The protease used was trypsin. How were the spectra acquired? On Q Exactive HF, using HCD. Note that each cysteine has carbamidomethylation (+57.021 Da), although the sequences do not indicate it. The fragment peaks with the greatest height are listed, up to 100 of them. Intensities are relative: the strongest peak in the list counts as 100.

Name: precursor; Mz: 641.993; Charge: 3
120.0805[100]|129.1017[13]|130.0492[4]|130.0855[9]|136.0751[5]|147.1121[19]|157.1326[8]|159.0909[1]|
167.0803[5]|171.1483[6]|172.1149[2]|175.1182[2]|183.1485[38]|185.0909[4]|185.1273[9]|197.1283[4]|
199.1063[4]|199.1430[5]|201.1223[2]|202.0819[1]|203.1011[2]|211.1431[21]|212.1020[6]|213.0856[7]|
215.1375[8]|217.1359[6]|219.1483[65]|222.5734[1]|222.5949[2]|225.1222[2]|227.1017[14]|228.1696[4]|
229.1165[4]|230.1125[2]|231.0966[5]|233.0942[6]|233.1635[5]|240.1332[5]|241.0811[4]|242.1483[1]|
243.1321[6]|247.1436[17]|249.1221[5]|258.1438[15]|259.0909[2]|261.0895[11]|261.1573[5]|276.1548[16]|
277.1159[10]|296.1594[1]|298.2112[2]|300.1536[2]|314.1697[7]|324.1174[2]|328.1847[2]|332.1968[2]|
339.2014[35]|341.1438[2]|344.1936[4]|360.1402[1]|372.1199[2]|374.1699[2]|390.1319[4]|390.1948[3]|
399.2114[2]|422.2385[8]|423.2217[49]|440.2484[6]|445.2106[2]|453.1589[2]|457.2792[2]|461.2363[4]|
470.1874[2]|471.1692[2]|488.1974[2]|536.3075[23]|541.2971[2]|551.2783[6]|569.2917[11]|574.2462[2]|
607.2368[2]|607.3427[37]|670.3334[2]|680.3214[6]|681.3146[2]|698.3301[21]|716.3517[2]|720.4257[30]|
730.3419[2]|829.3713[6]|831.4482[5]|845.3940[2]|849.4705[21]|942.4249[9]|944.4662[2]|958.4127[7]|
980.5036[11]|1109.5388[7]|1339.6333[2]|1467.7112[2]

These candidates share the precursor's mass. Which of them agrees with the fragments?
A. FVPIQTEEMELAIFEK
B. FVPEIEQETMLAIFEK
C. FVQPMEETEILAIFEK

FVPIQTEEMELAIFEK, candidate A.

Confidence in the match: 99%
Peak labels:
imm F 120.0805
y1-H2O 129.1017
y1-NH3 130.0855
y1 147.1121
int LA-CO 157.1326
int PI-CO 183.1485
int LA 185.1273
int VP 197.1283
int TE-CO 203.1011
int PI 211.1431
int QT-H2O 212.1020
int TE-H2O 213.0856
int EL-CO 215.1375
a2 219.1483
int EL-H2O 225.1222
int QT 230.1125
int TE 231.0966
int EM-CO 233.0942
int IF-CO 233.1635
int EE-H2O 241.0811
int IQ 242.1483
int EL 243.1321
b2 247.1436
int FE-CO 249.1221
y2-H2O 258.1438
int EE 259.0909
int EM 261.0895
int IF 261.1573
y2 276.1548
int FE 277.1159
int ELA-H2O 296.1594
int LAI 298.2112
int ELA 314.1697
int AIF 332.1968
int PIQ 339.2014
b3 344.1936
int TEE 360.1402
int EEM-H2O 372.1199
int MEL 374.1699
int EEM 390.1319
y3 423.2217
int PIQT 440.2484
int MELA 445.2106
b4 457.2792
int AIFE 461.2363
int QTEE 488.1974
y4 536.3075
int PIQTE 569.2917
y5 607.3427
y11++ 670.3334
int PIQTEE 698.3301
y6 720.4257
y7-H2O 831.4482
y7 849.4705
b8 944.4662
y8 980.5036
y9 1109.5388
y11 1339.6333
y12 1467.7112